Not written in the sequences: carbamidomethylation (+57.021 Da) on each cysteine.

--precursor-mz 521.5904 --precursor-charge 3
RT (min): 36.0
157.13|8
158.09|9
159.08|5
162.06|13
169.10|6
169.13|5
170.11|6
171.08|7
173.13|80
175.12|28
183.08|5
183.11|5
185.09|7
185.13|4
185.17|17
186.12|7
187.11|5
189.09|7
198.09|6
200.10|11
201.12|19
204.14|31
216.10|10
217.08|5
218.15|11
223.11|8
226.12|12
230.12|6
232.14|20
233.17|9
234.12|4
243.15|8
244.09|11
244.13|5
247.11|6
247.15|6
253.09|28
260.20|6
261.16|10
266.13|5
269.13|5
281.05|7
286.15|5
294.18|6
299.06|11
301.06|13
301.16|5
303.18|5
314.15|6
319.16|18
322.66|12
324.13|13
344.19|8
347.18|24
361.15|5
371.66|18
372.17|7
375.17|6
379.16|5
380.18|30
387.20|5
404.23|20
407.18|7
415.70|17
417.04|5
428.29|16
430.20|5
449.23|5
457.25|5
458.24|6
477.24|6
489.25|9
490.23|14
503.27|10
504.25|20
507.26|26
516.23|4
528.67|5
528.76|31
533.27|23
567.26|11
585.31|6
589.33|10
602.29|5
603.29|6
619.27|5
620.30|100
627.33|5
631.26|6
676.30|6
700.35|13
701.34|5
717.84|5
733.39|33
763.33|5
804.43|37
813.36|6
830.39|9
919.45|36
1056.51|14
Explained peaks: -
Sequences that fit: no reliable match
Measured neutral mass: 1561.749 Da

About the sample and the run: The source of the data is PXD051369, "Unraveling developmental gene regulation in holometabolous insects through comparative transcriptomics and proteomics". Sample from Bombyx mori. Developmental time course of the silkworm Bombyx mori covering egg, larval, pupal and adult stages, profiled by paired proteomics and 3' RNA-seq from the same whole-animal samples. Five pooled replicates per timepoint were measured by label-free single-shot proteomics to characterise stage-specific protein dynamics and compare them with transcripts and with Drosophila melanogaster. Sample details: material: whole animal; time: egg, freshly laid (white); stage: egg. Digested with trypsin. These are HCD spectra acquired on Orbitrap Exploris 480.